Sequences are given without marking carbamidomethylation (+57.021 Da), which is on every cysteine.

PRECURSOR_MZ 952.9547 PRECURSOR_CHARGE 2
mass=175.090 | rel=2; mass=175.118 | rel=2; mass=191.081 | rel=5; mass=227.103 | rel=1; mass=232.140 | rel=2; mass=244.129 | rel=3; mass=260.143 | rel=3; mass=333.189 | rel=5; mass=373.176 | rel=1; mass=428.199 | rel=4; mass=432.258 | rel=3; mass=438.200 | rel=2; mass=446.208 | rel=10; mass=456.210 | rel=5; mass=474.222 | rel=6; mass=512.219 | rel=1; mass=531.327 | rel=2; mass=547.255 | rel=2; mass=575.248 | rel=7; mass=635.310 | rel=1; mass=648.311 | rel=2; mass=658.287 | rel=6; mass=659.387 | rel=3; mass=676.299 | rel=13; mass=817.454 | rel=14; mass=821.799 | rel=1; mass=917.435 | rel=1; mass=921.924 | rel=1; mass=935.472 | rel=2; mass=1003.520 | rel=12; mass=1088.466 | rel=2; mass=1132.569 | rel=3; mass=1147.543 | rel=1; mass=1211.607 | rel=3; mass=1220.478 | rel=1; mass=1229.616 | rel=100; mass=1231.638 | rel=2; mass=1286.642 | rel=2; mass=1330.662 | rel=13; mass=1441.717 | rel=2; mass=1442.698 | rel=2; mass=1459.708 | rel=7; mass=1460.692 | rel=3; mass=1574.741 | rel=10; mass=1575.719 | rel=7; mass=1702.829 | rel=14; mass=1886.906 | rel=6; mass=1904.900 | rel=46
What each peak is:
175.090 → a2
175.118 → y1
227.103 → int(PE)
232.140 → y2
244.129 → int(KD)
260.143 → int(MK)
333.189 → y3
373.176 → int(KDE)
428.199 → b4-H2O
432.258 → y4
446.208 → b4
474.222 → int(KDET)
531.327 → y5
547.255 → a5
575.248 → b5
658.287 → b6-H2O
659.387 → y7
676.299 → b6
817.454 → y9
917.435 → y18++
1003.520 → y11
1088.466 → b10
1132.569 → y12
1211.607 → y13-H2O
1229.616 → y13
1330.662 → y14
1459.708 → y15
1574.741 → y16
1702.829 → y17
1904.900 → precursor
Candidates, best first:
1. AMKDETPEGEGTGAVVTGR	firm
Mods: none | Chemical formula: C77H129N23O31S | Calculated mass: 1903.8946 Da | Mass error: +0.2 ppm | Share of listed intensity explained: 87% | Backbone bonds with an ion: 15 of 18 | Protein: Sec-independent protein translocase protein TatA (tatA, A0ABY3Z2S7) | Protein positions: 47-65 | Species: Streptomyces rimosus

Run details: The sample analysed here came from Streptomyces rimosus subsp. rimosus. Multi-omics comparison of wild-type Streptomyces rimosus with a classical-mutagenesis oxytetracycline hyperproducer, and a derivative in which the oxytetracycline cluster was deleted, grown in mannitol minimal medium. Label-free proteomes were taken during the oxytetracycline production phase (24 h) in biological triplicates. The runs here are MaxQuant peak-list partitions that each contain spectra from all samples. Recorded for this sample: material: cells. The peptides result from digestion with trypsin. The peptides were measured on Q Exactive HF. The software merged each recognised isotope cluster into one peak at charge 1.